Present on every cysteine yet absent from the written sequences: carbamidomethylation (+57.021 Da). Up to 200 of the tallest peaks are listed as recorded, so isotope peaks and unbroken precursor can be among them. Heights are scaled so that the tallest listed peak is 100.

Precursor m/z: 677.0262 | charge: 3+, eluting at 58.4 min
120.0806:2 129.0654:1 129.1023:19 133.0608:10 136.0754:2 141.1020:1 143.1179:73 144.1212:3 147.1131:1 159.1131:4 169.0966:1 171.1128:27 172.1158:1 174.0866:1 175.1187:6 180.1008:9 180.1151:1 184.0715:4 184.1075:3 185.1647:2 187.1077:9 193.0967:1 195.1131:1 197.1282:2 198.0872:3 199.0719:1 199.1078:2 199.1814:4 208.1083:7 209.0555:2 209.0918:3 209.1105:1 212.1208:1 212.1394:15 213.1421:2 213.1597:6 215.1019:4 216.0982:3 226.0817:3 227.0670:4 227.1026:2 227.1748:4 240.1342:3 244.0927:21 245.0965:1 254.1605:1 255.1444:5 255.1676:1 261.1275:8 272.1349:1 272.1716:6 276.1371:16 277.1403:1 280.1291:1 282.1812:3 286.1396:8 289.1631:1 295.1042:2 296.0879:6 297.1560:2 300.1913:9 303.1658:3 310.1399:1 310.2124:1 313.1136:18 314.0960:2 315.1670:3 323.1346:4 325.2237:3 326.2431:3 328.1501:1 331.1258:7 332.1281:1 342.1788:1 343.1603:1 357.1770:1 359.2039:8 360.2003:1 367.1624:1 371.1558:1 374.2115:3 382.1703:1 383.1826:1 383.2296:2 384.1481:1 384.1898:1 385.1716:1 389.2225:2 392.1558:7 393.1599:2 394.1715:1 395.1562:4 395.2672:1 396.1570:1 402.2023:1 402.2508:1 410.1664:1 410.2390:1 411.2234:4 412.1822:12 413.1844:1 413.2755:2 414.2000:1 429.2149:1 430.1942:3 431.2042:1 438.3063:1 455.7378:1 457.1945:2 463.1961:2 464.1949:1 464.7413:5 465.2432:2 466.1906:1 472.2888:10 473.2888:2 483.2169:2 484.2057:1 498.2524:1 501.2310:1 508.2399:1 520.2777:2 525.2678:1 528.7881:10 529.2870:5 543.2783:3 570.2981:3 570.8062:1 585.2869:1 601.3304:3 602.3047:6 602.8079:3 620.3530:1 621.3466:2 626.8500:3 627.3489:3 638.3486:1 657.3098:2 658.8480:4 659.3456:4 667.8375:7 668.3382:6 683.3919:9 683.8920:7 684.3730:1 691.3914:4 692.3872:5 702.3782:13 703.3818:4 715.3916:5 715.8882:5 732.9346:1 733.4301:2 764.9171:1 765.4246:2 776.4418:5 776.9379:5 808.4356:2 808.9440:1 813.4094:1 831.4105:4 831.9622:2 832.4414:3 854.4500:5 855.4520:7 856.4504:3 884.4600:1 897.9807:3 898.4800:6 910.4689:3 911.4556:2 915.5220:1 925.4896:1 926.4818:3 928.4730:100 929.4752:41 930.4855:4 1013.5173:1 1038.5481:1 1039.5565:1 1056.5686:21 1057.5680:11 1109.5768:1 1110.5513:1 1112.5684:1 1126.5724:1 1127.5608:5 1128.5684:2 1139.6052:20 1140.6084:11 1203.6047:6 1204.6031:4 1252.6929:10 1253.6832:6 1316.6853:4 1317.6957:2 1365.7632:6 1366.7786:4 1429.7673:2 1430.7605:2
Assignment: AVDQSVLLM[Oxidation]KPETELSPR
Match probability: 0.99
Mods: oxidation on M9; Elemental formula: C87H149N23O30S; Calculated mass: 2028.0561 Da; Backbone bonds with an ion: 15 of 17; Observed mass: 2028.057 Da; Order not fixed by the main ion series: A1-V2, P11-E12
Fragment ions: 143.1179 is a_2, 144.1212 is a_2 iso1, 159.1131 is internal-SV-28, 169.0966 is internal-SV-18, 171.1128 is b_2, 172.1158 is b_2 iso1, 175.1187 is y_1, 185.1647 is internal-VL-28, 187.1077 is internal-SV, 198.0872 is internal-QS-18, 199.1078 is internal-PE-28, 199.1814 is internal-LL-28, 209.0918 is internal-PE-18, 213.1597 is internal-VL, 215.1019 is internal-VD, 216.0982 is internal-QS, 227.1026 is internal-PE, 227.1748 is internal-LL, 244.0927 is internal-DQ, 245.0965 is internal-DQ iso1, 254.1605 is y_2-18, 255.1444 is y_2-17, 261.1275 is internal-LM[Oxidation], 272.1716 is y_2, 276.1371 is internal-M[Oxidation]K, 277.1403 is internal-M[Oxidation]K iso1, 282.1812 is internal-SVL-18, 286.1396 is b_3, 297.1560 is internal-QSV-18, 300.1913 is internal-SVL, 310.1399 is internal-PET-18, 313.1136 is internal-DQS-18, 315.1670 is internal-QSV, 326.2431 is internal-VLL, 328.1501 is internal-PET, 331.1258 is internal-DQS, 332.1281 is internal-DQS iso1, 342.1788 is y_3-17, 343.1603 is internal-VDQ, 359.2039 is y_3, 374.2115 is internal-LLM[Oxidation], 389.2225 is internal-LM[Oxidation]K, 413.2755 is internal-SVLL, 414.2000 is b_4, 430.1942 is internal-VDQS, 455.7378 is y_8-18^2+, 457.1945 is internal-PETE, 464.7413 is y_8^2+, 465.2432 is y_8^2+ iso1, 472.2888 is y_4, 473.2888 is y_4 iso1, 483.2169 is b_5-18, 484.2057 is b_5-17, 501.2310 is b_5, 520.2777 is y_9-17^2+, 528.7881 is y_9^2+, 529.2870 is y_9^2+ iso1, 601.3304 is y_5, 602.3047 is y_10^2+, 602.8079 is y_10^2+ iso1, 626.8500 is y_11-64^2+, 627.3489 is y_11-64^2+ iso1, 657.3098 is internal-PETELS, 658.8480 is y_11^2+, 659.3456 is y_11^2+ iso1, 683.3919 is y_12-64^2+, 683.8920 is y_12-64^2+ iso1, 684.3730 is y_6-18, 702.3782 is y_6, 703.3818 is y_6 iso1, 715.3916 is y_12^2+, 715.8882 is y_12^2+ iso1, 764.9171 is y_13^2+, 776.4418 is y_14-64^2+, 776.9379 is y_14-64^2+ iso1, 808.4356 is y_14^2+, 808.9440 is y_14^2+ iso1, 813.4094 is y_7-18, 910.4689 is y_8-18, 928.4730 is y_8, 929.4752 is y_8 iso1, 930.4855 is y_8 iso2, 1038.5481 is y_9-18, 1039.5565 is y_9-18 iso1, 1056.5686 is y_9, 1057.5680 is y_9 iso1, 1139.6052 is y_10-64, 1140.6084 is y_10-64 iso1, 1203.6047 is y_10, 1204.6031 is y_10 iso1, 1252.6929 is y_11-64, 1316.6853 is y_11, 1317.6957 is y_11 iso1, 1429.7673 is y_12, 1430.7605 is y_12 iso1
Looks chimeric with: QPNSAYAAFLNR, 2+, precursor 676.34. Ions: 289.1631 is y_2, 620.3530 is y_5, 691.3914 is y_6, 854.4500 is y_7, 925.4896 is y_8

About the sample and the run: For digestion, trypsin was used. The spectra were recorded on Q Exactive.